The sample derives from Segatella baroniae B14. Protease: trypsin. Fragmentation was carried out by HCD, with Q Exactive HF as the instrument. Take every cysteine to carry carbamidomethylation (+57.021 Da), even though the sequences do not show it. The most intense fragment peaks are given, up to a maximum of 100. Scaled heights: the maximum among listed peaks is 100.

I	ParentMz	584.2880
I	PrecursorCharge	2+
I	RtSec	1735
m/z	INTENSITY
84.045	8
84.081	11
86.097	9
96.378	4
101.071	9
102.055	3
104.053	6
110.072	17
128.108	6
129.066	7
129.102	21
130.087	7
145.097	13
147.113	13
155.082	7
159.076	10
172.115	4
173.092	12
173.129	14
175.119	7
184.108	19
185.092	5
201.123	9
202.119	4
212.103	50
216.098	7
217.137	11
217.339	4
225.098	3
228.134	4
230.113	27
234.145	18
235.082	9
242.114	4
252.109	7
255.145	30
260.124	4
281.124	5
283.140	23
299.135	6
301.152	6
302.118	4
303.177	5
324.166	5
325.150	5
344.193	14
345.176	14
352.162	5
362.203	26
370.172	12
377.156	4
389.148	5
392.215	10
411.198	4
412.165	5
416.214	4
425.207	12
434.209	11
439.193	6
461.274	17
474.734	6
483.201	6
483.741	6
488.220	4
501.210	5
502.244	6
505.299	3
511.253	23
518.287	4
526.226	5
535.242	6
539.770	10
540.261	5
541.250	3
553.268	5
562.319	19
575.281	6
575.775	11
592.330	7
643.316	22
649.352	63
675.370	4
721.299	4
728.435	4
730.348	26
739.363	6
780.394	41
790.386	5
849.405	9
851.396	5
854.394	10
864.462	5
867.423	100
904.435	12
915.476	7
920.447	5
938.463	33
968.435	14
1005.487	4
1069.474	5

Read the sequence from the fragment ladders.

Neutral mass 1166.561 Da (precursor m/z 584.2880, 2+).

With water plus a proton (19.018) as the starting point, the y ladder from the C-terminus reads:
y1 147.113: +128.095 = K
y2 234.145: +87.032 = S
y3 362.203: +128.058 = Q
y4 461.274: +99.071 = V
y5 562.319: +101.045 = T
y6 649.352: +87.033 = S
y7 780.394: +131.042 = M
y8 867.423: +87.029 = S
y9 938.463: +71.040 = A
Last y ion to MH+: 229.11 = a gap consistent with Q + T

Stepping through the b ions from the N-terminus, beginning from a proton (1.007):
b ion 129.066: +128.059 = a gap consistent with Q, or A + G
b ion 230.113: +101.047 = T
b ion 301.152: +71.039 = A

The steps fix <gap 128.059>TASMSTVQSK, where a mass stands for residues that they leave open.

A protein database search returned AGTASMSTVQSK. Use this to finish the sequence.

128.059: AG, 128.059 by calculation
Peptide mass: 1166.560 Da (calculated).

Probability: 0.99
Fragment annotation: 867.423 (y(8)), 649.352 (y(6)), 212.103 (b(3)-H2O), 780.394 (y(7)), 938.463 (y(9)), 230.113 (b(3)), 362.203 (y(3)), 283.140 (b(4)-H2O), 511.253 (y(10)-H2O++), 129.102 (y(1)-H2O), 562.319 (y(5)), 234.145 (y(2)), 461.274 (y(4)), 344.193 (y(3)-H2O), 345.176 (y(3)-NH3), 147.113 (y(1)), 145.097 (internal TA-CO), 173.092 (internal TA), 370.172 (b(5)-H2O), 425.207 (y(8)-H2O++), 84.081 (imm(K-NH3)), 575.775 (p-NH3++), 159.076 (internal GT), 539.770 (y(11)-H2O++), 101.071 (a(2)), 849.405 (y(8)-H2O), 84.045 (imm(Q-NH3)), 129.066 (b(2)), 130.087 (y(1)-NH3), 155.082 (internal TA-H2O), 216.098 (internal QS), 575.281 (p-H2O++), 104.053 (imm(M)), 301.152 (b(4)), 920.447 (y(9)-H2O), 540.261 (y(11)-NH3++), 501.210 (b(6)-H2O), 416.214 (internal STVQ), 260.124 (internal TAS), 242.114 (internal TAS-H2O), 228.134 (internal VQ), 202.119 (a(3))
Likely co-fragmented peptide: VTNDM[+15.9949]SLGSTK (2+), giving 201.123 (b(2)), 392.215 (y(4)), 505.299 (y(5)), 592.330 (y(6)), 739.363 (y(7)), 854.394 (y(8)), 968.435 (y(9))